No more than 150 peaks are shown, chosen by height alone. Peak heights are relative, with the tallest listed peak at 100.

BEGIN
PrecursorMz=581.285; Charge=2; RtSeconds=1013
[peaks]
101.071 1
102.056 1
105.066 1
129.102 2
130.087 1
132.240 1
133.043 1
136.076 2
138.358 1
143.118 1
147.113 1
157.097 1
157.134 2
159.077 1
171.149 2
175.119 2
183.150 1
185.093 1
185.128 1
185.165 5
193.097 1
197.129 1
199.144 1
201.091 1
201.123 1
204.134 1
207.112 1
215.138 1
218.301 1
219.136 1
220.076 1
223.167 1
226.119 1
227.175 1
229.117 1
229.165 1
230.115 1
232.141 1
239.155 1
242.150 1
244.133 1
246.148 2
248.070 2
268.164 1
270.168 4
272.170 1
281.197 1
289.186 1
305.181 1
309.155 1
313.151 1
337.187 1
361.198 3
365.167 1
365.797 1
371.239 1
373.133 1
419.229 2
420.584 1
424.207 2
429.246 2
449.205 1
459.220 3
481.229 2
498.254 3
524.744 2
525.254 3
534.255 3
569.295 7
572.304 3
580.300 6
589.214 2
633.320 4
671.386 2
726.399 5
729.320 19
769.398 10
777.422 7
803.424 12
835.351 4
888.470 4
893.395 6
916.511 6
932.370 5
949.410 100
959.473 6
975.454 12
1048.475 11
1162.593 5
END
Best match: IVGYC(cam)AHWR
How sure: confident, 99%
Modifications: carbamidomethylation on C5; Chemical formula: C53H76N16O12S; Calculated mass: 1160.5549 Da; Measured neutral mass: 1160.555 Da
Fragment matches: int(VG-CO) = 129.102; imm C(cam) = 133.043; imm Y = 136.076; int(VG) = 157.097; y1 = 175.119; a2 = 185.165; y2 = 361.198; y5^2+ = 365.167; y3-NH3 = 481.229; y3 = 498.254; y8^2+ = 524.744; y4 = 569.295; y5 = 729.320; y7 = 949.410; y8 = 1048.475

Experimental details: Organism of origin: Chlamydomonas reinhardtii. Recorded for this sample: material: cells, membrane-enriched pellet; treatment: control (UV-B blocked); time: 16 h; medium: High Salt Medium. enzyme=trypsin. Tandem mass spectra were obtained on Q Exactive HF.